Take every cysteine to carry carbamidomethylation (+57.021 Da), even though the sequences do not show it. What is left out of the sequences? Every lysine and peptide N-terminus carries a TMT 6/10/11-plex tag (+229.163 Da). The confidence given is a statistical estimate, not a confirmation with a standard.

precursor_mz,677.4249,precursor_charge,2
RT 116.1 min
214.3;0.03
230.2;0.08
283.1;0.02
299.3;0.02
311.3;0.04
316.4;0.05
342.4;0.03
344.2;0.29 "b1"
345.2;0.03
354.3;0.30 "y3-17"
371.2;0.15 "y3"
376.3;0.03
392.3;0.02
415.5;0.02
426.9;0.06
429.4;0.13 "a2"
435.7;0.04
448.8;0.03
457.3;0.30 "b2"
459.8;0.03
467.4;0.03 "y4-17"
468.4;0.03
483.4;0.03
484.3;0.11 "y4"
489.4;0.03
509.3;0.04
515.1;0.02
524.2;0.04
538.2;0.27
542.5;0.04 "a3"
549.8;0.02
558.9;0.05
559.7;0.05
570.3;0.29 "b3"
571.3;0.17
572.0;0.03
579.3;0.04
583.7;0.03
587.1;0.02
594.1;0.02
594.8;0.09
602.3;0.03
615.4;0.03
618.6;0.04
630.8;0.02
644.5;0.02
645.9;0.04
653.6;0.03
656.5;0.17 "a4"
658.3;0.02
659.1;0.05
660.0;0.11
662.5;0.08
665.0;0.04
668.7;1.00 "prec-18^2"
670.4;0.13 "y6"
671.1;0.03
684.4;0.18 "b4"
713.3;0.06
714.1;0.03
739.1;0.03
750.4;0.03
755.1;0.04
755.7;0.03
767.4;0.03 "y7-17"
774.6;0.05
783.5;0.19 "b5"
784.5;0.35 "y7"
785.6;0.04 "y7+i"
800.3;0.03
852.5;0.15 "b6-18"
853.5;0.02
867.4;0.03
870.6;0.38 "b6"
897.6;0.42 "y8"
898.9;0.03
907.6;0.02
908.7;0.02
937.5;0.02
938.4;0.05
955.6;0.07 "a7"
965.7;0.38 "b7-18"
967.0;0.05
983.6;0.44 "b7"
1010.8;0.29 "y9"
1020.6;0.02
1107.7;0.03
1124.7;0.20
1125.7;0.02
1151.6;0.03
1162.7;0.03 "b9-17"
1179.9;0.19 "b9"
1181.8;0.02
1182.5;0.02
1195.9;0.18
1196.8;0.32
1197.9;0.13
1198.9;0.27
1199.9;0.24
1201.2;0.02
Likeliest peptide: NLLNVSLPVR
Match probability: 99%
Other possibilities: none close
Modified residues: only the fixed ones | Calculated monoisotopic mass: 1352.8343 Da | Backbone bonds with an ion: 8 of 9 | Order not fixed by the main ion series: P8-V9

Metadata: Sample source (organism): Paratrimastix pyriformis. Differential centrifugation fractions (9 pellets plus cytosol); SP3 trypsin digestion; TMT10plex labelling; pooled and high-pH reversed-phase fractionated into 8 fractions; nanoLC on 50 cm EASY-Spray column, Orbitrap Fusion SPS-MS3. Experimental condition: material: cells; tmt channels: differential centrifugation subcellular fractions (LOPIT). The proteins were cleaved with trypsin. The mass spectrometer used was Orbitrap Fusion, with CID as the fragmentation method. Low-resolution MS/MS; allow 0.5 m/z on fragment masses.